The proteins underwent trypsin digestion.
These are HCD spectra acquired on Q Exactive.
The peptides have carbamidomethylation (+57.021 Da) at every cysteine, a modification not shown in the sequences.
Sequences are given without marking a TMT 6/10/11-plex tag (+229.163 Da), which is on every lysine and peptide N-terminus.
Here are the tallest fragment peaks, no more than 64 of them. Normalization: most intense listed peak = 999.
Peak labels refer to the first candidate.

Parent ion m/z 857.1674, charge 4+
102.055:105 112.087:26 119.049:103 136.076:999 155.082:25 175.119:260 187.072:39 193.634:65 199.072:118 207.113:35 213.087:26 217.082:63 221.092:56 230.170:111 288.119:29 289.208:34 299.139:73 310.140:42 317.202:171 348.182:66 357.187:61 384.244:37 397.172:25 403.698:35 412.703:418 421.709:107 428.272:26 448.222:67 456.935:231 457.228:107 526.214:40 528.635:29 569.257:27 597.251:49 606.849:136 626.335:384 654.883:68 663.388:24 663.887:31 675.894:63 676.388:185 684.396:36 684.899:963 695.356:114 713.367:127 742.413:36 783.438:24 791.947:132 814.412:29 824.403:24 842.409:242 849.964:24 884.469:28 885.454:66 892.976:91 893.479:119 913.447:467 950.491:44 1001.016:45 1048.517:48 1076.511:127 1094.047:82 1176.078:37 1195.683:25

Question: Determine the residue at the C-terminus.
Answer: Arginine [R].

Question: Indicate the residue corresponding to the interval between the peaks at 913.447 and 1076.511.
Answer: The peaks are 163.064 apart, matching tyrosine (Y) with residue mass 163.063.

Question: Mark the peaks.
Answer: 175.119 (y1+ +R); 428.272 (y3+ +PR); 684.899 (y10++); 456.935 (y10+++); 742.413 (y11++ +D); 791.947 (y12++ +V); 892.976 (y14++ +SD); 950.491 (y15++ +D); 1001.016 (y16++ +T); 1094.047 (y18++ +GE); 317.202 (b1+ +S); 626.335 (b4+ +PPD); 713.367 (b5+ +S); 842.409 (b6+ +E); 913.447 (b7+ +A); 1076.511 (b8+ +Y); 675.894 (y10-H2O++); 676.388 (y10-NH3++); 783.438 (y12-NH3++); 884.469 (y14-NH3++); 695.356 (b5-H2O+); 824.403 (b6-H2O+); 289.208 (a1+); 814.412 (a6+); 885.454 (a7+); 1048.517 (a8+); 155.082 (int GP); 187.072 (int GE); 199.072 (int SE-H2O); 213.087 (int PD); 217.082 (int SE); 221.092 (int YG); 288.119 (int SEA); 310.140 (int PPD); 397.172 (int PPDS); 526.214 (int PPDSE); 597.251 (int PPDSEA); 102.055 (Imm-E); 112.087 (Imm-R-NH3); 136.076 (Imm-Y); 230.170 (tag ion); 893.479 (y14++ isotope)

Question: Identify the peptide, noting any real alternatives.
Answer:
- SPPDSEAYYGETDSDVDGPATQEKPRR [99%]

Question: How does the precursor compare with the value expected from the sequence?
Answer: Compared with the calculated m/z (857.1679), the error amounts to -0.6 ppm.

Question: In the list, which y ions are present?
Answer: y1, y3, y10, y11, y12, y14, y15, y16 and y18.